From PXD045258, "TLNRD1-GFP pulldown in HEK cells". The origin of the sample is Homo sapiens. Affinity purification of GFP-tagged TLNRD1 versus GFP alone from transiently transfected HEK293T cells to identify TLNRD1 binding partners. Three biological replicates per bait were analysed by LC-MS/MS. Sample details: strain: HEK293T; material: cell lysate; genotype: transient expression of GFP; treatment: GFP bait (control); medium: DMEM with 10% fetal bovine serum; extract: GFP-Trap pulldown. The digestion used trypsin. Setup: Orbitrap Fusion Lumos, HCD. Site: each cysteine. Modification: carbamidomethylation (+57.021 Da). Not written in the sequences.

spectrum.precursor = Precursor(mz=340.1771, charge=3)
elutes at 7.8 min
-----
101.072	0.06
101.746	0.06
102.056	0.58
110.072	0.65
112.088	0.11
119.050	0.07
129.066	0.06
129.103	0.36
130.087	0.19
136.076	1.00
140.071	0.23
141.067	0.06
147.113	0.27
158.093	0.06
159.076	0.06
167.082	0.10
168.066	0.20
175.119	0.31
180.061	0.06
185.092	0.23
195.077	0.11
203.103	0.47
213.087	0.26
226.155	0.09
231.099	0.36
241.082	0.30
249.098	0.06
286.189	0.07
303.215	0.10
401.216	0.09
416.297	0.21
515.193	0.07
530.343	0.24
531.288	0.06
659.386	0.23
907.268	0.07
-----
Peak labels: 102.06: immonium E; 203.10: a2; 129.10: y1-H2O; 231.10: b2; 147.11: y1; 213.09: b2-H2O; 530.34: y4; 659.39: y5; 416.30: y3; 130.09: y1-NH3; 112.09: immonium R-NH3; 303.22: y2; 286.19: y2-NH3
Likeliest peptide: TEEENLRK
Assignment confidence: confident, 99%
PTMs: none
Calculated mass: 1017.5091 Da
Precursor mass error: +0.4 ppm
Intensity explained: 46%
Bond coverage: 6 of 7